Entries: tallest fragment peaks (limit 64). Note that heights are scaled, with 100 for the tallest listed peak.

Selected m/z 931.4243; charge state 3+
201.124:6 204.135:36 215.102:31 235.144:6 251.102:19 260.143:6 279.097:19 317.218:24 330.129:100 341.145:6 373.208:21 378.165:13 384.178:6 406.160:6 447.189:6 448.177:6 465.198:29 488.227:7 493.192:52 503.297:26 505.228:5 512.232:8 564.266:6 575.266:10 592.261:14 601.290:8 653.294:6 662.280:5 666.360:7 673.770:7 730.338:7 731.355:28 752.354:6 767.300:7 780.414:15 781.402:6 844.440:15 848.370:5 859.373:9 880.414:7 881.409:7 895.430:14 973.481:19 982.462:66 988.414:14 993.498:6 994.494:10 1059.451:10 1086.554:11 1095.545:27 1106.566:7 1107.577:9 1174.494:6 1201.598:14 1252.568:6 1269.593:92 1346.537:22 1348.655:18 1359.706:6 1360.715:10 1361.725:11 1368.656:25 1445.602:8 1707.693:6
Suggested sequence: SRDEIEEEANGDVFDIEIGVSDPEK
Estimated confidence: highly likely, 90%
Theoretical neutral mass: 2791.2672 Da
Error: -5.8 ppm
Share of listed intensity explained: 19%
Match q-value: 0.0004
Protein match: Sorting nexin-2 (SNX2, Q2TBW7)
Taxon: Bos taurus
Neutral mass: 2791.251 Da
Labelled peaks:
* 731.355 = y7
* 373.208 = y3
* 973.481 = y9
* 1348.655 = y12
* 844.440 = y8
* 1201.598 = y11
* 988.414 = b8
* 1086.554 = y10
* 1059.451 = b9
* 575.266 = y5
* 859.373 = b7
* 601.290 = b5
* 488.227 = y4
* 730.338 = b6
Likely co-fragmented peptide: DVDYVC[Propionamide]ISDNYWLGK [z=2] - y2 204.135, b2 215.102, y3 317.218, b3 330.129, b4 493.192, y4 503.297, b5 592.261, y5 666.360, y7 895.430, y8 982.462, y9 1095.545, y10 1269.593, y11 1368.656

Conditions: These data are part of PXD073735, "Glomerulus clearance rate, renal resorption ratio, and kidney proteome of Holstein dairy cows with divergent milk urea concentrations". Derived from Bos taurus. Experimental condition: strain: German Holstein; material: kidney cortex and medulla; medium: total mixed ration, 15% crude protein. Cleaved with trypsin. Note that the instrument was Q Exactive HF.